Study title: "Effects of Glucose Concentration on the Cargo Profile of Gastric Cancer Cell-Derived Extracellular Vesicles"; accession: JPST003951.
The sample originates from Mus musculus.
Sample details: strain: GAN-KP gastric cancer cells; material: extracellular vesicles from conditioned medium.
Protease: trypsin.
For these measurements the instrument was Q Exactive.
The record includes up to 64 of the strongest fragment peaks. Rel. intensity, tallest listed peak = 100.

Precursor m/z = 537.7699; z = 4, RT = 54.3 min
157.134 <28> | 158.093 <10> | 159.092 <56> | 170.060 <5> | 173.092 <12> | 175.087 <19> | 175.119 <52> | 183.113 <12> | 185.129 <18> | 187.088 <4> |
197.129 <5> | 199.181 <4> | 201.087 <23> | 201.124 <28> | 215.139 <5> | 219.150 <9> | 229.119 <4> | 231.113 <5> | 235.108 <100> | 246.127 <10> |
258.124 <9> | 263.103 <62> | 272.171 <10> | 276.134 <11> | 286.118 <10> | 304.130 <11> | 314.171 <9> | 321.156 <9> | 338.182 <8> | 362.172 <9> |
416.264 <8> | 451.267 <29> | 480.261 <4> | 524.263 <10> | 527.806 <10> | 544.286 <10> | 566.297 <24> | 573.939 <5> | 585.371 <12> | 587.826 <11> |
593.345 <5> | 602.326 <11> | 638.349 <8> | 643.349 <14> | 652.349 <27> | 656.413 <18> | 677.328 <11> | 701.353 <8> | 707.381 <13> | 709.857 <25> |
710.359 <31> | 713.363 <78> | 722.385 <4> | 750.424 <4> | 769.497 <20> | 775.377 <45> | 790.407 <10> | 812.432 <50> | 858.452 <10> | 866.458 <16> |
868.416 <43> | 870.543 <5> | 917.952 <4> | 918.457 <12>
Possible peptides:
- LAEVWMDEYKEIFYRR 98%
Modifications: none; Molecular formula: C100H146N24O27S; Error: -0.2 ppm; From protein: Polypeptide N-acetylgalactosaminyltransferase 3 (Galnt3, P70419); Location: 439-454; Protein's organism: Mus musculus; Observed mass: 2147.050 Da; Stretches of unproven order: L1-A2, Y9-R15
Ions assigned: [(159.092, "W immonium"), (175.119, "y1+"), (775.377, "y11++"), (868.416, "y12++"), (710.359, "y10++ 13C"), (157.134, "a2+"), (652.349, "y9++"), (709.857, "y10++"), (185.129, "b2+"), (866.458, "y6-NH3+"), (587.826, "y8++"), (158.093, "y1-NH3+"), (314.171, "b3+"), (917.952, "y13++")]